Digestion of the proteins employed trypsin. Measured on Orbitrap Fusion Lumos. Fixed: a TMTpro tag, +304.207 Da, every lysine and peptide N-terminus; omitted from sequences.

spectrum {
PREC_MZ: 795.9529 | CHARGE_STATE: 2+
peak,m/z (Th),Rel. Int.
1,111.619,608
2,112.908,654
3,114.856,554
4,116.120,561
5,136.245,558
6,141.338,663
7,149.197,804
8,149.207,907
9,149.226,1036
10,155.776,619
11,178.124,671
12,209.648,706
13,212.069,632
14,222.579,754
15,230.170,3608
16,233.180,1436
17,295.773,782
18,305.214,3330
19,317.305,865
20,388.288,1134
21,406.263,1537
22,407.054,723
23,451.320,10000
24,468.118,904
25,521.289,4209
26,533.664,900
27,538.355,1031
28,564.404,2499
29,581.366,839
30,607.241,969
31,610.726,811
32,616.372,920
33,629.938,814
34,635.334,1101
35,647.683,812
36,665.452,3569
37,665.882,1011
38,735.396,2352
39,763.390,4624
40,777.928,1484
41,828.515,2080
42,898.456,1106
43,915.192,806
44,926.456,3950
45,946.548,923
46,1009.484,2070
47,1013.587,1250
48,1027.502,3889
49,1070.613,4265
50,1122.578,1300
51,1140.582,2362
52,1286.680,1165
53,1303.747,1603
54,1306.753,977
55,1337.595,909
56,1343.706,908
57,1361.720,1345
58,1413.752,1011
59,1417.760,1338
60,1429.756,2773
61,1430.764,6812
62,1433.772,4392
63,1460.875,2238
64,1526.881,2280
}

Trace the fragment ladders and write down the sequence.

The precursor at m/z 795.9529, charge 2+, has a neutral mass of 1589.891 Da.

From a start of water plus a proton (19.018), the y ions read from the C-terminal end:
y1 451.320: +432.302 = K(+304.21)
y2 564.404: +113.084 = L/I
y3 665.452: +101.048 = T
y4 828.515: +163.063 = Y
y6 1013.587: +185.072 = perhaps A + N, or G + Q (order unknown)
y7 1070.613: +57.026 = G
Intact peptide (MH+) less the final y ion: 520.29 = perhaps C + L/I, or D + T, or E + S, after taking off the terminal +304.21 (order unknown)

b ladder as read from the N-terminus, with a proton (1.007) as the base:
b1 406.263: +405.256 = T with the terminal +304.21
b2 521.289: +115.026 = D
b? 635.334: +114.045 = perhaps N, or G + G
b? 763.390: +128.056 = Q
b? 926.456: +163.066 = Y
b? 1027.502: +101.046 = T
b? 1140.582: +113.080 = L/I
The gap from the last b ion to the whole peptide (MH+, less water) is 432.31, which corresponds to K(+304.21)

From b 635.334, y 1013.587 and the neutral mass: 57.02 = G

The peptide that matches is TDGGQYTLK, with a calculated mass of 1589.891 Da. These steps cannot tell L from I.

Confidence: 0.99
Labelled peaks:
ion	m/z
tag ion	305.214
b1+	406.263
y1+	451.320
b2+	521.289
y2+	564.404
b4+	635.334
y3+	665.452
a5+	735.396
b5+	763.390
y4+	828.515
a6+	898.456
b6+	926.456
b7-H2O+	1009.484
y6+	1013.587
b7+	1027.502
y7+	1070.613
b8-H2O+	1122.578
b8+	1140.582